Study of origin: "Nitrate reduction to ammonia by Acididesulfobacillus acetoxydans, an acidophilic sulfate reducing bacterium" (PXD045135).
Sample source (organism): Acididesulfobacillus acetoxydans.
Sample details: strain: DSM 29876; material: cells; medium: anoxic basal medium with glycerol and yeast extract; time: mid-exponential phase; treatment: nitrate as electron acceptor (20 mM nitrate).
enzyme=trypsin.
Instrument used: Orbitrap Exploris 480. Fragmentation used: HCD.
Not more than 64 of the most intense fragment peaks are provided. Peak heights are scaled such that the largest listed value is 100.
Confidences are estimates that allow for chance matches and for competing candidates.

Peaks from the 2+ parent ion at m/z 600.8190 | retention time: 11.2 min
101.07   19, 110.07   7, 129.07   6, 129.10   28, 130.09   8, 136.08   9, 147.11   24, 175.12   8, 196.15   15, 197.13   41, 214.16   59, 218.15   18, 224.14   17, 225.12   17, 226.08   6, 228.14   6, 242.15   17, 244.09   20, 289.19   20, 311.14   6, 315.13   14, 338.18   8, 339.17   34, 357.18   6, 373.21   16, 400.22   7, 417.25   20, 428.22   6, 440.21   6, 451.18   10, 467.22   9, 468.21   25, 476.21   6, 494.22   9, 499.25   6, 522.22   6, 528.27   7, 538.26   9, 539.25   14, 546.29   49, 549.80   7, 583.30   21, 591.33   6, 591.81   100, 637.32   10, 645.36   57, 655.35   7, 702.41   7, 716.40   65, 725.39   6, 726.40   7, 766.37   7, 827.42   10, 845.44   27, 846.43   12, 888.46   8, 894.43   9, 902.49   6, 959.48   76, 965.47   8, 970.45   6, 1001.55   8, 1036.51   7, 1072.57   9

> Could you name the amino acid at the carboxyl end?
K = lysine.

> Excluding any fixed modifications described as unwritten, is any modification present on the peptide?
No, there is none to report.

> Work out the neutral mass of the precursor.
Subtract 1.00728 from the m/z and multiply the result by 2: 1199.623 Da.

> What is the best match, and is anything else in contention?
QLNEAVEQAAK (99%)

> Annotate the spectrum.
- 591.81: p-H2O 2+
- 959.48: y9
- 716.40: y7
- 214.16: a2
- 645.36: y6
- 546.29: y5
- 339.17: b3-NH3
- 129.10: y1-H2O
- 845.44: y8
- 468.21: b4-NH3
- 147.11: y1
- 289.19: y3
- 417.25: y4
- 244.09: int(NE)
- 101.07: a1
- 218.15: y2
- 242.15: b2
- 225.12: b2-NH3
- 224.14: b2-H2O
- 539.25: b5-NH3
- 315.13: int(NEA)
- 827.42: y8-H2O
- 1072.57: y10
- 467.22: b4-H2O
- 894.43: b8-H2O
- 538.26: b5-H2O
- 130.09: y1-NH3
- 965.47: b9-H2O
- 338.18: b3-H2O
- 766.37: b7-H2O
- 1036.51: b10-H2O
- 400.22: y4-NH3
- 655.35: b6
- 357.18: int(LNE)
- 428.22: int(LNEA)
- 226.08: int(NE-H2O)
- 228.14: int(LN)

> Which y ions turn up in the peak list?
y1, y2, y3, y4, y5, y6, y7, y8, y9 and y10.

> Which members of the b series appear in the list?
b2 and b6.

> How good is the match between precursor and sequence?
The deviation from the calculated m/z of 600.8146 is +7.3 ppm.

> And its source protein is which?
Prismane_assoc: hybrid cluster protein-associated redox disulfide domain (DEACI_0214, A0A8S0WHT9), residues 57 to 67.